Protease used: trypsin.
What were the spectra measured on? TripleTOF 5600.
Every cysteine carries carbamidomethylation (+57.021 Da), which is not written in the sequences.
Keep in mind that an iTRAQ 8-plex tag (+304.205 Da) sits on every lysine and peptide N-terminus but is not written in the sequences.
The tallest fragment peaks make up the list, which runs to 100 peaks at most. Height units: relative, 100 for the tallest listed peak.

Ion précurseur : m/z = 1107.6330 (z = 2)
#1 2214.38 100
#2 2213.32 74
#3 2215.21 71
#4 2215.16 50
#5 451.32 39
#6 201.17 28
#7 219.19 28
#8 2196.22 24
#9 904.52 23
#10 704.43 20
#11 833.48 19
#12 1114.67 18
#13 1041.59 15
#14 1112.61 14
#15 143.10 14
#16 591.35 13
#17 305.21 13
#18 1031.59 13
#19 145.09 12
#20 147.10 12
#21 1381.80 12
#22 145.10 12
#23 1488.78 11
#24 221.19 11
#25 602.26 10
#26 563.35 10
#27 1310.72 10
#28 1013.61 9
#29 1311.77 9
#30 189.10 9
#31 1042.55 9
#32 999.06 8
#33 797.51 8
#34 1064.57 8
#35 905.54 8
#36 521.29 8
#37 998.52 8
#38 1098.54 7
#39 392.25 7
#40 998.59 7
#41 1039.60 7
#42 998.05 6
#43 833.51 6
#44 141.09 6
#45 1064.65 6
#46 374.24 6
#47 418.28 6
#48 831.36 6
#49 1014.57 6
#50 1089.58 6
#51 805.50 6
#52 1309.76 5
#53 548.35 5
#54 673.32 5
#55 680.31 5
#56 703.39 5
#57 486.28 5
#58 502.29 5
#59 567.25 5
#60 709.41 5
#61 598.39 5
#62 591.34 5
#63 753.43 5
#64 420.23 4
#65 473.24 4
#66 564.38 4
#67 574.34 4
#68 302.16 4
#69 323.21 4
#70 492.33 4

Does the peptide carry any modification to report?
None.

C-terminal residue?
It is lysine (K).

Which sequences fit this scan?
#1 SQALEAHAASFAQFK (prob. 0.99)

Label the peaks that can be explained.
{"b1": 392.25, "y1": 451.32, "b2-H2O": 502.29, "b7²⁺": 521.29, "a3": 563.35, "b3": 591.34, "y2": 598.39, "b4": 704.43, "y3-NH3": 709.41, "b5": 833.48, "b6": 904.52, "y6-NH3": 1014.57, "y6": 1031.59, "b7": 1041.59, "b8": 1112.61, "y9": 1310.72, "b12": 1488.78}

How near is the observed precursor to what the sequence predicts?
The deviation from the calculated m/z of 1107.6100 is +20.8 ppm.

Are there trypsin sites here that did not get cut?
It has none.

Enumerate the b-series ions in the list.
b1, b3, b4, b5, b6, b7, b8 and b12.

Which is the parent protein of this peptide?
Clathrin heavy chain (Ahy_A07g031850, A0A445C5B9), residues 201 to 215 (shared; other genes: 3).